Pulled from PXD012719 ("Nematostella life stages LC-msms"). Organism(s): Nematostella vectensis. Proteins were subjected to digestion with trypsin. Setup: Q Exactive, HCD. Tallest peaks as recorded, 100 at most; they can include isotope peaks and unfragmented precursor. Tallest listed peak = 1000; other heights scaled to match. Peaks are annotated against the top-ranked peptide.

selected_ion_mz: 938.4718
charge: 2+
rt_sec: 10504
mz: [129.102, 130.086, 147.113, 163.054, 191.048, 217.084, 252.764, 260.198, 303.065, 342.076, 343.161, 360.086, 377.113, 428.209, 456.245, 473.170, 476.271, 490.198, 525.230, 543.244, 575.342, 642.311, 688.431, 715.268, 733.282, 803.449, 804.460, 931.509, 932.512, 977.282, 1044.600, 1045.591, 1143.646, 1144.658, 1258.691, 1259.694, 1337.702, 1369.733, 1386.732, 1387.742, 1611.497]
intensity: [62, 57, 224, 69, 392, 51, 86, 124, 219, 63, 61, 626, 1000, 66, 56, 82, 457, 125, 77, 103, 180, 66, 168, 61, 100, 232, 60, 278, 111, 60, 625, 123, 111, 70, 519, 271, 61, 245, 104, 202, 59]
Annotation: y1 +K 147.113, y2 +I 260.198, y4 +SE 476.271, y5 +V 575.342, y6 +I 688.431, y7 +D 803.449, y8 +Q 931.509, y9 +I 1044.600, y11 +DV 1258.691, y12 +Q 1386.732, b1 +(+43.01)-M(+15.99) 191.048, b3 +EG 377.113, b4 +L 490.198, b6 +QD 733.282, y1-18 129.102, y1-17 130.086, y12-17 1369.733, b6-18 715.268, a1 163.054, QDV internal 343.161, LQDV internal 456.245, y8 isotope 932.512, y11 isotope 1259.694
Top candidate: (+43.01)-M(+15.99)EGLQDVIQDIVSEIK (probable)
Modified residues: carbamylation on the N-terminus and oxidation on M1 | Calculated monoisotopic mass: 1874.9295 Da | Precursor mass error: -0.3 ppm | Backbone bonds with an ion: 13 of 15 | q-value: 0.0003 | Source protein: Vitellogenin (NEMVEDRAFT_v1g205229, A7S177) | Residues: 768-783 | Measured neutral mass: 1874.929 Da